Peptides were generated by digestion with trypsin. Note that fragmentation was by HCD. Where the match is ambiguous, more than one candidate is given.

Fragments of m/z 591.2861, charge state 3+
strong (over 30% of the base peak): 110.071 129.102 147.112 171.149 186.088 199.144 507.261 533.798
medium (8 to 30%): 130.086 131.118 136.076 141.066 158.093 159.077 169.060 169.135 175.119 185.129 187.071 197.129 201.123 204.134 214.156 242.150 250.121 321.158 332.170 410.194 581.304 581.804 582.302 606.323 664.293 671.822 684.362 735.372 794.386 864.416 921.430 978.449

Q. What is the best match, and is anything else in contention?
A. ANLMHNLGGEEVSVACK, near certain, 99%

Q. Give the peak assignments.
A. [(110.071, "imm. H"), (129.102, "y1-H2O"), (130.086, "y1-NH3"), (147.112, "y1"), (158.093, "a2"), (159.077, "int GE-CO"), (169.060, "b2-NH3"), (186.088, "b2"), (187.071, "int GE"), (250.121, "y2"), (321.158, "y3"), (507.261, "y5"), (606.323, "y6"), (664.293, "b6-NH3"), (671.822, "y13^2+"), (735.372, "y7"), (794.386, "b7"), (864.416, "y8"), (921.430, "y9"), (978.449, "y10")]

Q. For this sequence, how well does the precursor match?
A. Calc. m/z 591.2870, error -1.6 ppm.

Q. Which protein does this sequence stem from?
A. Alpha-2-HS-glycoprotein (Ahsg, P29699, Mus musculus), residues 232 to 248.

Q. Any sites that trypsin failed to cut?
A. None present.

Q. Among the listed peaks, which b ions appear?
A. b2 and b7.